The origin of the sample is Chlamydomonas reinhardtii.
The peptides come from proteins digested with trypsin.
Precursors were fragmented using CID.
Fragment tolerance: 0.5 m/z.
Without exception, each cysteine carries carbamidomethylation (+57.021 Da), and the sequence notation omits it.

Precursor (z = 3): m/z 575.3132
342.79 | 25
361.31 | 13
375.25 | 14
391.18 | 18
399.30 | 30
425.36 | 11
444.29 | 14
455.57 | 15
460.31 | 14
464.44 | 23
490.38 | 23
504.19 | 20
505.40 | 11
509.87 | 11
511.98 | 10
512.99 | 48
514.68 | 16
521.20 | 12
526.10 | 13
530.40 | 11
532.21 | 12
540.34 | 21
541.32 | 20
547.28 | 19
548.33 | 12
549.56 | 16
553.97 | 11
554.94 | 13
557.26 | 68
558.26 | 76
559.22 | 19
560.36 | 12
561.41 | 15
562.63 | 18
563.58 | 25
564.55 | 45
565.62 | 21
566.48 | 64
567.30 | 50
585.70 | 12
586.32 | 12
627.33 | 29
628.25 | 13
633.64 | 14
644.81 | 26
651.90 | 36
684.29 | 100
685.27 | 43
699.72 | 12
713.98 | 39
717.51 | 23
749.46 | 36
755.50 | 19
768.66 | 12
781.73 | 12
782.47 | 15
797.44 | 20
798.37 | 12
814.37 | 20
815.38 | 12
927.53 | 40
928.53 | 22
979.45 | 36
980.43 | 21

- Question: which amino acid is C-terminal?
  R (arginine).

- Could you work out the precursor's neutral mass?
  By the relation M = (m/z − 1.00728) × 3, M is 1722.918 Da.

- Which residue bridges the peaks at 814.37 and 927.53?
  Delta = 113.16; match: leucine or isoleucine (L/I) (residue mass 113.08).

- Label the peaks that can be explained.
  y6 (627.33); y7 +G (684.29); y7^2 (342.79); y8^2 +I (399.30); y14^2 (755.50); b7 (814.37); b8 +L (927.53); b8^2 (464.44); b10^2 +IG (549.56); y8 or b7-17 (797.44); y6+i (628.25); y7+i (685.27); b7+i (815.38); b8+i (928.53)

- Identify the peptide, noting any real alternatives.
  LTDKWAVLIGGGSNHR - 99%